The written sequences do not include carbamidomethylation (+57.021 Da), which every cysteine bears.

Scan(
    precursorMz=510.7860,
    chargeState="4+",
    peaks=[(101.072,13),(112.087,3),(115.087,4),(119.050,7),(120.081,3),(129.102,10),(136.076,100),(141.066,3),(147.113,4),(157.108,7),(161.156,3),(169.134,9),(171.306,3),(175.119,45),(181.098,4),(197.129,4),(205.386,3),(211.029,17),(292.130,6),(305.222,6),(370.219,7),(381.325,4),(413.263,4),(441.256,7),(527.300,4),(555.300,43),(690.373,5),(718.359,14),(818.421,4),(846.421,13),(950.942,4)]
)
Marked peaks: 175.119 is y1+; 370.219 is b4+; 441.256 is b5+; 555.300 is b6+; 718.359 is b7+; 846.421 is b8+; 157.108 is y1-H2O+; 120.081 is b2-NH3++; 413.263 is a5+; 818.421 is a8+; 169.134 is internal VP-CO; 197.129 is internal VP; 292.130 is internal YQ; 101.072 is Imm-Q; 112.087 is Imm-R-NH3; 136.076 is Imm-Y
Ranked matches:
- RVGGANYQVPVEVRPSRR	0.90
Chemical formula: C87H146N32O25
Calculated mass: 2039.1137 Da
Protein: Small ribosomal subunit protein uS7 (rpsG, Q0K610)
Residues: 79-96
Organism: Cupriavidus necator
Observed mass: 2039.115 Da
Residues whose order the peaks leave open: R1-G4, V9-R17

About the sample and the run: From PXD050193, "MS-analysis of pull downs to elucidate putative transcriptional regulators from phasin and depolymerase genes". The sample originates from Cupriavidus necator H16. Biotinylated promoter DNA on streptavidin magnetic beads pulled down proteins from French-press lysates. Eluates were separated by SDS-PAGE, then in-gel reduced, alkylated and trypsin-digested, and desalted on C18 StageTips. Analysis used a 50 cm C18 nanoLC column on a Q Exactive HF, DDA top10 HCD. Recorded for this sample: strain: Re2058/pCB113 (derived from H16); material: promoter pull-down eluate from crude protein extract; medium: mineral salts medium with canola oil and urea; treatment: promoter DNA pull-down. The digestion used trypsin. For these measurements the instrument was Q Exactive HF. These are deconvoluted peaks, so an ion of higher charge, the precursor included, can appear at its 1+ m/z.